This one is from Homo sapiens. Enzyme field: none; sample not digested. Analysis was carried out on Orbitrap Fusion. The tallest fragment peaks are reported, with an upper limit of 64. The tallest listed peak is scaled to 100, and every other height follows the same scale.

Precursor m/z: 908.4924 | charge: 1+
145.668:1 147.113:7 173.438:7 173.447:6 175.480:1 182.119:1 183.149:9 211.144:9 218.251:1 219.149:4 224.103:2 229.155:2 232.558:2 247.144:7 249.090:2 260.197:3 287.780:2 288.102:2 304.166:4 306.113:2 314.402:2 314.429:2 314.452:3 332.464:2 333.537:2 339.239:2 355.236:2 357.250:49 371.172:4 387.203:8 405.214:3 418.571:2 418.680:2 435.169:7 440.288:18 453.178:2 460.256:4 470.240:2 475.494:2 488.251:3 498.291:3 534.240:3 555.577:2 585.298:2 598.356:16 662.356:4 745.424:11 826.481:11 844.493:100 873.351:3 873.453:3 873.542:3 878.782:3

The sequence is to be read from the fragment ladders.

The precursor is at m/z 908.4924, its charge is 1+, and its neutral mass is 907.485 Da.

y-ion series, C-terminus onward, starting at 19.018 (water plus a proton):
y1 147.113: +128.095 = K
y2 260.197: +113.084 = L/I
y3 357.250: +97.053 = P
y(n) 662.356: +305.106 = residues left unassigned
What is left from the last y ion to MH+: 246.14 = a mass that would fit F + V

Stepping through the b ions from the N-terminus, beginning from a proton (1.007):
b2 247.144: +246.137 = a mass that would fit F + V
b3 304.166: +57.022 = G
b4 405.214: +101.048 = T

b 405.214 plus y 357.250 differs from the neutral mass plus two protons by 147.04 = M(+15.99)

From these steps alone: [246.137]GTM[+15.9949]PLK. L stands for leucine or isoleucine, which have the same mass.

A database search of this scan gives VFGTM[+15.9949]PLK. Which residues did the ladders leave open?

246.137: VF, 246.137 by calculation
Total: 907.484 Da calculated, 907.485 Da from the precursor.

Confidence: 99%
Marked peaks: 147.11 = y1, 260.20 = y2, 357.25 = y3, 662.36 = y6, 247.14 = b2, 304.17 = b3, 405.21 = b4, 339.24 = y3-H2O, 440.29 = y4-CH4SO, 598.36 = y6-CH4SO, 745.42 = y7-CH4SO, 387.20 = b4-H2O, 488.25 = b5-CH4SO, 534.24 = b5-H2O, 219.15 = a2, 844.49 = precursor-CH4SO, 288.10 = internal-GTM[+15.9949]-H2O, 306.11 = internal-GTM[+15.9949], 453.18 = internal-FGTM[+15.9949]